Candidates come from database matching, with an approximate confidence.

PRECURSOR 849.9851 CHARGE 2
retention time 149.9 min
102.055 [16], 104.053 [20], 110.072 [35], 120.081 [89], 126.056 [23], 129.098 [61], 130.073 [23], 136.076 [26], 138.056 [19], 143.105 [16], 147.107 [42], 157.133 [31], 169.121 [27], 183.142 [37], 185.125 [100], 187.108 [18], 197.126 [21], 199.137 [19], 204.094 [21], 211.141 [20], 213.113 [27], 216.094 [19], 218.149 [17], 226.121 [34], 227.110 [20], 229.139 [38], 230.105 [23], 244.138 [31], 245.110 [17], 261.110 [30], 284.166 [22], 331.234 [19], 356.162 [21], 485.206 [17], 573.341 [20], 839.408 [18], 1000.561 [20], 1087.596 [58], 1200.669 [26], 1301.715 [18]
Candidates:
* IAVNTLSNDVVEILAK [good, 90%]
Modified residues: none
Elemental formula: C75H131N19O25
Monoisotopic mass: 1697.9564 Da
From protein: Beta-ketoacyl-[acyl-carrier-protein] synthase III (fabH, A8FKB7)
Residues: 217-232
Peak labels:
y2+ +AK: 218.149
y3+ +L: 331.234
y9+: 1000.561
y10+ +S: 1087.596
y11+ +L: 1200.669
y12+ +T: 1301.715
b2+ +IA: 185.125
a2+: 157.133
immonium E: 102.055

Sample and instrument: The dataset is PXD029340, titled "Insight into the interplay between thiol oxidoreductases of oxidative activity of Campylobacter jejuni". The specimen is from Campylobacter jejuni subsp. jejuni 81116. The sample: strain: 81116; genome: CP000814; material: cells; extract: periplasmic proteins (osmotic shock, TCA precipitation); medium: BHI with 5% fetal bovine serum; time: 16-18 h; setting: microaerobic, 37 °C. Digestion was done with trypsin. Instrument | Q Exactive.